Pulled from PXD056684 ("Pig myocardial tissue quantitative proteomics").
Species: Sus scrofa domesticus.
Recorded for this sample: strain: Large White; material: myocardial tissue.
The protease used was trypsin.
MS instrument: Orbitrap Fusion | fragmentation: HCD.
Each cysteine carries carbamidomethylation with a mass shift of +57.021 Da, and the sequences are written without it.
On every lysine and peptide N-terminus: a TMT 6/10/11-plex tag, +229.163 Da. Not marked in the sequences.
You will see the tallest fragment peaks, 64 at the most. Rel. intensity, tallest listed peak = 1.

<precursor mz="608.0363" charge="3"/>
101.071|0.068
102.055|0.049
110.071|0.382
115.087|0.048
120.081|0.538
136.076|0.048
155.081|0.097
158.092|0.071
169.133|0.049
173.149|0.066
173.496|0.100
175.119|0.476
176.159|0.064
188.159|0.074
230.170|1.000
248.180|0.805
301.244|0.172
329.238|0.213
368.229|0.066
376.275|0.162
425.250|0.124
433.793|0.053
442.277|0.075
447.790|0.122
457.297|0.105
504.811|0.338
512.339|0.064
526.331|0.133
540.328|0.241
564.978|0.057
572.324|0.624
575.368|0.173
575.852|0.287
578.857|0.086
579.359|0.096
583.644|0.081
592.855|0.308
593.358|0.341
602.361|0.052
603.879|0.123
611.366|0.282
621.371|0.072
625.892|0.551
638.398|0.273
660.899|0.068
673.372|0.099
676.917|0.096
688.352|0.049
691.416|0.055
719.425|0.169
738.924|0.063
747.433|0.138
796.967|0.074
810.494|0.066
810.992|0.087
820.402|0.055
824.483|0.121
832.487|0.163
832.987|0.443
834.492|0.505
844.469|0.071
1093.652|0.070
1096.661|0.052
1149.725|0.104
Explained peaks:
175.12 y1 +R
442.28 y4 +GPI
638.40 y6 +PV
1149.73 y9 +PGK
575.37 y9++
625.89 y10++ +T
747.43 y12++ +QD
329.24 b1 +V
457.30 b2 +Q
572.32 b3 +D
673.37 b4 +T
592.86 b7++ +PGK
719.43 b10++ +PVG
158.09 y1-NH3
368.23 y3-NH3
425.25 y4-NH3
621.37 y6-NH3
738.92 y12-NH3++
301.24 a1
602.36 p-NH3+++
512.34 int PGK
101.07 immonium Q
230.17 cleaved tag
593.36 b7++ iso1
Candidates, best first:
1) VQDTPGKPVGPIR	confident, 99%
Precursor mass error: -0.4 ppm
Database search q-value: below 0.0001
Measured neutral mass: 1821.087 Da
Order taken from the database: P5-K7, P8-V9, P11-I12